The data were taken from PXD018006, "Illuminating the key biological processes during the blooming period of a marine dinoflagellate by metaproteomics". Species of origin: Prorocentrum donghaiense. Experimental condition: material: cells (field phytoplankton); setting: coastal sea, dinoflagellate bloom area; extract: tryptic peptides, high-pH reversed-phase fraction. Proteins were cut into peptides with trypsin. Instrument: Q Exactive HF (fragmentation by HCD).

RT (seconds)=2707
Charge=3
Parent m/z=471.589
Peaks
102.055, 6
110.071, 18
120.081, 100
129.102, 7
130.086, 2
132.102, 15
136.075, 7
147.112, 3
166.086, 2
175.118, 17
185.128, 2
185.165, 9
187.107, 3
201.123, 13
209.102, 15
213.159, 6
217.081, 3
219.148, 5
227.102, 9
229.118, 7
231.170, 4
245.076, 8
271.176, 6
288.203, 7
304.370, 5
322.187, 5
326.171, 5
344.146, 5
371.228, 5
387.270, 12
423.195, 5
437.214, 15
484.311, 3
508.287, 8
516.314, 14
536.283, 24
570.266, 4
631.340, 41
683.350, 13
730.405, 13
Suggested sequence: HAIDVFVDEVLR (99%)
Mods: none; Molecular formula: C64H101N17O19; Monoisotopic mass: 1411.7460 Da; Explained intensity: 82%; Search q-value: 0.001; From protein: Pyruvate phosphate dikinase AMP/ATP-binding domain-containing protein (PCOR1329_LOCUS40041, A0ABN9TKT4); Residues: 1078-1089; Order not shown by the fragments: H1-A2
Explained peaks: 175.118: y1 +R; 288.203: y2 +L; 387.270: y3 +V; 516.314: y4 +E; 631.340: y5 +D; 730.405: y6 +V; 209.102: b2 +HA; 322.187: b3 +I; 437.214: b4 +D; 536.283: b5 +V; 683.350: b6 +F; 271.176: y2-NH3; 508.287: a5; 185.128: int AI; 185.165: int VL-CO; 201.123: int ID-CO; 213.159: int VL; 217.081: int DE-CO; 229.118: int ID; 245.076: int DE; 344.146: int VDE; 102.055: Imm-E; 110.071: Imm-H; 120.081: Imm-F